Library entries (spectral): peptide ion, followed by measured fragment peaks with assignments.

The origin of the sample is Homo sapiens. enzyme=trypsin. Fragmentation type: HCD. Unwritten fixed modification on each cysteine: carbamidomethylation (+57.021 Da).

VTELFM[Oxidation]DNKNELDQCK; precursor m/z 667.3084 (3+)
173.129 73% = a2+
183.113 40% = b2-H2O+
200.139 15%
201.124 46% = b2+
203.102 7% = int(TE-CO)
210.057 7%
214.087 8%
215.139 18%
225.043 12%
225.124 8%
231.098 33% = int(TE)
233.166 13%
244.095 10% = int(NE)
284.160 9%
285.009 8%
287.008 7%
295.111 9% = int(FM[Oxidation])
307.143 68% = y2+
312.156 13% = b3-H2O+
316.177 8%
341.018 12%
344.184 9%
355.069 9%
359.028 100%
360.027 31%
417.190 13% = y3-H2O+
418.177 43% = y3-NH3+
435.201 13% = y3+
493.762 9%
550.228 36% = y4+
663.305 13% = y5+
706.299 11%
792.359 14% = y6+
837.390 9%
906.396 31% = y7+
1148.526 17% = y9+
1462.026 11%
1972.178 12%
Match probability: 99%

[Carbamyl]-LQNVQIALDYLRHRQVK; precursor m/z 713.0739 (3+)
147.113 9% = y1+
157.098 10% = b1+
211.145 7%
228.133 6% = int(VQ)
233.128 8%
242.150 28% = int(QI)
243.108 13% = int(QN)
261.127 6%
285.156 14% = b2+
294.181 12%
297.157 8%
356.193 8%
382.176 7% = b3-NH3+
399.200 13% = b3+
458.298 7%
484.755 12%
498.263 10% = b4+
548.025 7%
550.326 15% = y8++
550.829 27%
608.306 11% = b5-H2O+
630.326 8%
655.035 24%
656.358 7%
664.888 10%
692.361 8%
696.443 27%
699.909 50% = y11++
700.402 27%
708.394 26%
723.367 8%
723.872 12%
725.860 8%
729.460 8%
744.119 11%
756.438 59% = y12++
756.943 66% = y12++ isotope
760.125 15%
760.384 36%
779.904 9%
794.099 12%
796.153 14%
811.468 12% = y13-H2O++
811.959 31% = y13-NH3++
812.457 40% = y13-NH3++ isotope
815.434 14%
820.476 100% = y13++
821.467 29%
827.899 10%
843.912 10%
863.474 11%
870.008 41% = y14++
871.469 14%
909.990 9%
910.513 26%
918.515 11% = y15-NH3++
927.034 96% = y15++
940.947 12%
968.505 32%
982.543 35% = y16-NH3++
991.069 26% = y16++
991.557 35%
1026.574 9%
1494.794 11%
Match probability: 99%

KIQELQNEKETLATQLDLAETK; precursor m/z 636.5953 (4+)
101.072 35% = immonium Q
102.055 18% = immonium E
104.053 14%
110.072 35%
120.081 74%
129.103 93% = y1-H2O+
130.087 21% = y1-NH3+
136.076 51%
147.113 46% = y1+
155.081 12%
173.129 13%
175.119 52%
185.129 12%
185.165 13%
187.145 16%
197.129 17%
199.181 14%
201.124 22%
207.113 45%
212.103 12%
215.139 13%
229.119 19%
230.113 18%
235.108 19%
242.150 16%
242.187 11% = b2+
248.161 43% = y2+
260.198 13%
272.173 13%
357.177 18% = int(QLD)
359.193 18% = y3-H2O+
369.226 16%
448.241 36% = y4+
450.246 14% = y8-H2O++
499.288 12% = b4+
515.330 14%
542.635 20%
561.326 43% = y5+
603.338 16%
612.374 16% = b5+
618.319 17%
627.838 12%
629.606 26%
629.940 36%
630.360 13%
662.852 13%
671.356 25% = b11++
676.352 100% = y6+
692.892 24%
714.401 15%
719.394 13%
726.323 11%
727.899 25% = b12++
740.433 17% = b6+
743.419 13%
763.418 20% = b13++
789.436 81% = y7+
804.932 28% = b14-H2O++
846.470 12%
900.471 16% = y8-NH3+
917.495 16% = y8+
983.519 18% = b8+
1098.504 13%
1185.568 17%
Match probability: 99%

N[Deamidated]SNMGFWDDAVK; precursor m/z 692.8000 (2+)
110.072 5%
120.081 11% = immonium F
129.102 22% = y1-H2O+
130.086 6% = y1-NH3+
136.076 9%
147.113 13% = y1+
148.829 4%
157.061 4%
159.092 8% = immonium W
175.072 4% = a2+
185.056 7% = b2-H2O+
197.093 4%
203.067 8% = b2+
203.942 4%
207.025 4%
214.118 21%
221.092 11%
264.044 6%
299.100 49% = b3-H2O+
317.110 34% = b3+
317.218 6% = y3+
363.587 5%
372.152 9%
396.892 5%
432.247 11% = y4+
504.656 5%
547.273 8% = y5+
581.353 6%
724.341 7%
733.355 45% = y6+
734.344 9%
865.427 7%
880.423 32% = y7+
937.440 100% = y8+
974.512 18%
1044.554 10%
1068.481 12% = y9+
Match probability: 98%